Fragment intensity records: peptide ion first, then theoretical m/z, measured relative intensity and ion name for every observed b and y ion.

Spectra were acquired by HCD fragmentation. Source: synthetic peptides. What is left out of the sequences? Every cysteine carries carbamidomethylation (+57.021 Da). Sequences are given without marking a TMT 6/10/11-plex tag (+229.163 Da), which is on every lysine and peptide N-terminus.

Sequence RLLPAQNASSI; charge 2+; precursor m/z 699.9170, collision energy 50
132.102 [390] y1 / 219.134 [370] y2 / 306.166 [20] y3 / 386.271 [1000] b1 / 390.768 [590] b5^2
454.798 [930] b6^2 / 499.355 [340] b2 / 511.819 [510] b7^2 / 612.439 [370] b3 / 709.492 [130] b4
780.529 [450] b5 / 908.588 [240] b6 / 1022.631 [80] b7

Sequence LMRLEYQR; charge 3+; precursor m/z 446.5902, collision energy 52
175.119 [940] y1 / 303.178 [150] y2 / 315.702 [360] b3^2 / 343.254 [1000] b1 / 372.244 [40] b4^2
436.765 [50] b5^2 / 466.241 [230] y3 / 474.295 [330] b2 / 498.258 [10] y7^2 / 595.283 [100] y4
708.367 [90] y5

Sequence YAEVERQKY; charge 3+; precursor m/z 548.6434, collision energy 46
182.081 [50] y1 / 393.234 [340] b1 / 464.271 [460] b2 / 489.266 [50] b6^2 / 526.309 [50] y6^2
539.339 [200] y2 / 593.313 [1000] b3 / 626.348 [60] y8^2 / 667.398 [160] y3 / 692.382 [210] b4
821.424 [200] b5 / 977.525 [30] b6 / 1105.584 [40] b7

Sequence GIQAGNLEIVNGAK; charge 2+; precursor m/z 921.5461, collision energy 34
287.192 [475] b1 / 376.276 [980] y1 / 400.276 [828] b2 / 447.313 [252] y2 / 504.334 [697] y3
528.334 [980] b3 / 599.371 [596] b4 / 618.377 [1000] y4 / 656.393 [273] b5 / 717.446 [667] y5
770.436 [545] b6 / 830.530 [444] y6 / 883.520 [364] b7 / 959.572 [354] y7 / 1012.562 [748] b8
1072.656 [162] y8 / 1125.646 [485] b9 / 1186.699 [111] y9 / 1224.715 [344] b10 / 1243.721 [354] y10
1314.758 [252] y11 / 1338.758 [172] b11 / 1395.779 [71] b12 / 1442.816 [172] y12 / 1466.816 [151] b13
1555.901 [30] y13

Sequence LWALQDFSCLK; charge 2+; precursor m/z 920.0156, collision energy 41
343.254 [1000] b1 / 376.276 [430] y1 / 489.360 [180] y2 / 529.334 [650] b2 / 600.371 [640] b3
649.390 [170] y3 / 713.455 [200] b4 / 736.422 [180] y4 / 841.513 [80] b5 / 883.491 [200] y5
956.540 [230] b6 / 998.518 [100] y6 / 1103.609 [30] b7 / 1126.576 [60] y7 / 1190.641 [20] b8
1239.661 [50] y8 / 1310.698 [40] y9 / 1350.671 [10] b9 / 1496.777 [20] y10

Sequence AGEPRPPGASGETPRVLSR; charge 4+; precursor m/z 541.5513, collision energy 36
175.119 [90] y1 / 301.207 [20] b1 / 358.229 [40] b2 / 364.232 [30] y6^2 / 370.716 [160] b5^2
375.235 [30] y3 / 414.756 [180] y7^2 / 442.909 [20] y13^3 / 474.303 [40] y4 / 475.260 [120] y14^3
487.271 [610] b3 / 496.280 [20] b8^2 / 507.788 [10] y9^2 / 527.294 [20] y15^3 / 531.798 [40] b9^2
551.304 [10] y10^2 / 559.645 [1000] y16^3 / 563.967 [20] b15^3 / 575.314 [20] b10^2 / 586.823 [20] y11^2
603.825 [70] b11^2 / 615.333 [50] y12^2 / 621.666 [20] y18^3 / 634.685 [20] b17^3 / 663.695 [60] b18^3
663.860 [140] y13^2 / 668.346 [220] b12^2 / 712.386 [360] y14^2 / 718.870 [40] b13^2

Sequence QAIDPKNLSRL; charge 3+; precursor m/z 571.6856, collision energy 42
132.102 [10] y1 / 288.203 [20] y2 / 358.229 [260] b1 / 375.235 [30] y3 / 429.266 [300] b2
488.319 [20] y4 / 528.840 [1000] y7^2 / 542.350 [140] b3 / 556.347 [70] b6^2 / 586.353 [20] y8^2
602.362 [20] y5 / 613.369 [90] b7^2 / 657.377 [690] b4 / 669.911 [20] b8^2 / 678.414 [20] y10^2
713.427 [40] b9^2 / 1056.673 [30] y7

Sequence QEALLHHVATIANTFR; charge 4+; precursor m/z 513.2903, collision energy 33
120.081 [132] F immonium / 175.119 [170] y1 / 212.121 [19] y3^2 / 304.661 [19] y5^2 / 322.187 [170] y2
353.536 [38] b7^3 / 358.229 [57] b1 / 386.559 [94] b8^3 / 410.238 [76] b9^3 / 423.235 [340] y3
443.921 [57] b10^3 / 461.271 [189] b6^2 / 487.271 [132] b2 / 529.801 [981] b7^2 / 537.278 [962] y4
558.308 [226] b3 / 579.335 [623] b8^2 / 608.315 [1000] y5 / 614.854 [812] b9^2 / 633.839 [38] y11^2
665.377 [434] b10^2 / 671.393 [170] b4 / 721.399 [132] y6 / 721.919 [57] b11^2 / 757.438 [57] b12^2
784.477 [151] b5 / 814.460 [38] b13^2 / 822.447 [94] y7 / 921.536 [245] b6

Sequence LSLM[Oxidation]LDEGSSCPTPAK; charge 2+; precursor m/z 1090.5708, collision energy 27
343.254 [296] b1 / 376.276 [648] y1 / 430.286 [141] b2 / 447.313 [28] y2 / 543.370 [253] b3
544.366 [1000] y3 / 690.406 [141] b4 / 742.466 [549] y5 / 803.490 [113] b5 / 902.497 [127] y6
918.517 [352] b6 / 989.529 [127] y7 / 1047.559 [169] b7 / 1076.561 [85] y8 / 1104.581 [70] b8
1133.582 [225] y9 / 1191.613 [42] b9 / 1262.625 [239] y10 / 1278.645 [56] b10 / 1377.652 [70] y11
1438.676 [99] b11 / 1490.736 [70] y12 / 1636.776 [70] b13 / 1637.771 [42] y13

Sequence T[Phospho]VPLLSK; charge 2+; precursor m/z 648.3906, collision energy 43
376.276 [600] y1 / 393.768 [60] y5^2 / 411.184 [470] b1 / 463.308 [930] y2 / 510.253 [20] b2
576.392 [610] y3 / 689.476 [180] y4 / 786.529 [1000] y5 / 885.597 [120] y6

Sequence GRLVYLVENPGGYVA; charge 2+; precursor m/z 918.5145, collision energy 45
189.123 [192] y2 / 287.192 [123] b1 / 443.293 [438] b2 / 515.834 [630] b7^2 / 556.377 [123] b3
580.355 [1000] b8^2 / 637.377 [616] b9^2 / 655.445 [192] b4 / 714.414 [82] b11^2 / 818.509 [425] b5
931.593 [534] b6 / 1030.661 [205] b7 / 1159.704 [425] b8 / 1273.747 [397] b9

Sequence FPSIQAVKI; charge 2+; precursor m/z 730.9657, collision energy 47
377.239 [1000] b1 / 474.291 [80] b2 / 489.360 [440] y2 / 561.323 [290] b3 / 588.428 [170] y3
659.465 [160] y4 / 674.407 [160] b4 / 787.524 [90] y5 / 802.466 [180] b5 / 873.503 [80] b6
900.608 [20] y6 / 987.640 [20] y7 / 1084.693 [50] y8

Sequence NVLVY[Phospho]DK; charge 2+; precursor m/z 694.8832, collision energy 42
344.213 [1000] b1 / 376.276 [800] y1 / 443.282 [730] b2 / 491.303 [150] y2 / 556.366 [600] b3
734.332 [170] y3 / 833.401 [140] y4 / 898.464 [40] b5 / 946.485 [130] y5 / 1013.491 [100] b6
1045.553 [40] y6